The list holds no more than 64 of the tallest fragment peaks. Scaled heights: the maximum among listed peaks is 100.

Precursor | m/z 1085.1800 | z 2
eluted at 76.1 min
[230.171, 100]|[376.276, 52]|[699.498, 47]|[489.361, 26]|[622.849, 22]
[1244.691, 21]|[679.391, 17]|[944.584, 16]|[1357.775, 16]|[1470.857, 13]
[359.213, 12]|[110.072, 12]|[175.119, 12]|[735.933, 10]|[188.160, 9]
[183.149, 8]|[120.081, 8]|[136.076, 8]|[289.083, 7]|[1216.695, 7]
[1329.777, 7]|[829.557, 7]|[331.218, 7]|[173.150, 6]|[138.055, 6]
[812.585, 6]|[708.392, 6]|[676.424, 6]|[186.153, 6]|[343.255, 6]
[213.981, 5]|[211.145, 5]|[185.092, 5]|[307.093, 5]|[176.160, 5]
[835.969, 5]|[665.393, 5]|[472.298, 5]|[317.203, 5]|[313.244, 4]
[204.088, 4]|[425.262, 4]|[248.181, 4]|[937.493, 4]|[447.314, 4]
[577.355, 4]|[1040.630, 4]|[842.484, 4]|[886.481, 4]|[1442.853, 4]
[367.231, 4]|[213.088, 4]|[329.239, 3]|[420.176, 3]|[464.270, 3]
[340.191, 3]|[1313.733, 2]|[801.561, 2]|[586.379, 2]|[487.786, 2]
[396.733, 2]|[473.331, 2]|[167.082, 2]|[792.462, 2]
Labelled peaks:
ion	m/z
y1	376.276
y2	489.361
y4	699.498
y5	812.585
b1	359.213
b2	472.298
b3	829.557
b4	944.584
b7	1244.691
b7²⁺	622.849
b8	1357.775
b8²⁺	679.391
b9	1470.857
b9²⁺	735.933
a1	331.218
a3	801.561
a7	1216.695
a8	1329.777
int(LP-CO)	183.149
int(LP)	211.145
int(LK[+229.1629]D)	586.379
intact tag	230.171
Suggested sequence: [+229.1629]-ELK[+229.1629]DNGELLPILK[+229.1629]
Assignment confidence: confident, 99%
Mods: a TMT 6/10/11-plex tag on the N-terminus, a TMT 6/10/11-plex tag on K3 and a TMT 6/10/11-plex tag on K13
Formula: C91[13C]12H176N19[15N]3O27
Calculated mass: 2168.3389 Da
Mass error: +3.0 ppm
Intensity explained: 66%
Bonds covered: 9 of 12
From protein: Glutaredoxin-3 (Glrx3, Q9CQM9)
Location: 322-334
Protein's organism: Mus musculus
Measured neutral mass: 2168.345 Da
Order taken from the database: N5-E7, P10-I11

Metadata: The sample was sourced from Mus musculus. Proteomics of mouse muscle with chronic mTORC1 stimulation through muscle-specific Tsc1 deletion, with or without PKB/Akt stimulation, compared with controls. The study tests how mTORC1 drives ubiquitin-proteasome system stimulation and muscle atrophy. The sample: material: skeletal muscle. Proteins were cut into peptides with trypsin. Acquisition instrument: Q Exactive HF.